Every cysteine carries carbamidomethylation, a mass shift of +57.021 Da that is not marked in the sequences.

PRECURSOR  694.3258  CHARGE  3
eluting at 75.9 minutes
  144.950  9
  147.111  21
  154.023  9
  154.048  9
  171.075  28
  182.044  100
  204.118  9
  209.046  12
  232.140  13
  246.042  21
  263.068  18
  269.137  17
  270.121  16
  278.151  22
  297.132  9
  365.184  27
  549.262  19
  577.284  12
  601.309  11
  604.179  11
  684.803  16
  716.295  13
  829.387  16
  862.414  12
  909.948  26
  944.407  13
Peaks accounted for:
y_1+ 147.111
y_2+ 278.151
y_3+ 365.184
y_16++ 909.948
b_2+ 263.068
Call: DM[Oxidation]PAEERETLNGMLLSMK (60%)
Precursor neutral mass: 2079.956 Da

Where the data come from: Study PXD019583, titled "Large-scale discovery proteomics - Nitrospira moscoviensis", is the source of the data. Organism of origin: Nitrospira moscoviensis. The proteins had been digested by trypsin. Instrument = Q Exactive.